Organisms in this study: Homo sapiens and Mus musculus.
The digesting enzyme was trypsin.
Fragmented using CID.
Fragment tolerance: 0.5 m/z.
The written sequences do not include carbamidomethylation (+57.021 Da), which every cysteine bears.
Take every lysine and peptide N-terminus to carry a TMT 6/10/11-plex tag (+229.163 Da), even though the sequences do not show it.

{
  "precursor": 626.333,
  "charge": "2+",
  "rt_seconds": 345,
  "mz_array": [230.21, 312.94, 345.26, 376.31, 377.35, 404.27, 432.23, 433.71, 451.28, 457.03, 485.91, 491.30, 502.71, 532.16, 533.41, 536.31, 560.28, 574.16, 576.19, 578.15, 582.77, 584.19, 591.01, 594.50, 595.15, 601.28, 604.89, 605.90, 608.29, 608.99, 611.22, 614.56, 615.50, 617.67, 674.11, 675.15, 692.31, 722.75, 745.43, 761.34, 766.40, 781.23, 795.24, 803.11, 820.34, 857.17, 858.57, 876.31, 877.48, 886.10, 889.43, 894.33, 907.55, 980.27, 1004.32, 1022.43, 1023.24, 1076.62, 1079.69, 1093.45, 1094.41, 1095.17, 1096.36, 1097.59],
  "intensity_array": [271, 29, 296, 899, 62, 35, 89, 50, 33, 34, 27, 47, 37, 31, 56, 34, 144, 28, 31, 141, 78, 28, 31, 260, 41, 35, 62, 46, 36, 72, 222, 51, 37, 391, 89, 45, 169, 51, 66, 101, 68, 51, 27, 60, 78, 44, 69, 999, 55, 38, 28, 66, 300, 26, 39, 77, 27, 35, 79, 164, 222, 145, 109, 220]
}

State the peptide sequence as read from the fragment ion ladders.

At charge 2+, a precursor m/z of 626.333 gives a neutral mass of 1250.651 Da.

Beginning at water plus a proton (19.018), read the y ions from the C-terminus:
y1 376.31: +357.29 = K(+229.16)
y2 491.30: +114.99 = D
y3 578.15: +86.85 = S
y4 692.31: +114.16 = N
y5 820.34: +128.03 = Q
y6 907.55: +87.21 = S
The gap from the last y ion to the whole peptide (MH+) is 344.11, which corresponds to D with the terminal +229.16

The b series is read from the N-terminus and starts from a proton (1.007):
b1 345.26: +344.25 = D with the terminal +229.16
b2 432.23: +86.97 = S
b3 560.28: +128.05 = Q
b4 674.11: +113.83 = N
b5 761.34: +87.23 = S
b6 876.31: +114.97 = D
Delta (MH+ - H2O - last b): 357.34 = K(+229.16)

The spectrum matches DSQNSDK, whose calculated mass is 1250.651 Da.

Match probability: 99%
Interpreted peaks:
876.31 → b6
376.31 → y1
617.67 → p-H2O++
907.55 → y6
345.26 → b1
692.31 → y4
560.28 → b3
578.15 → y3
761.34 → b5
432.23 → b2
674.11 → b4
820.34 → y5
377.35 → y1 isotope
877.48 → b6 isotope
491.30 → y2
675.15 → b4 isotope
404.27 → a2
532.16 → a3
889.43 → y6-H2O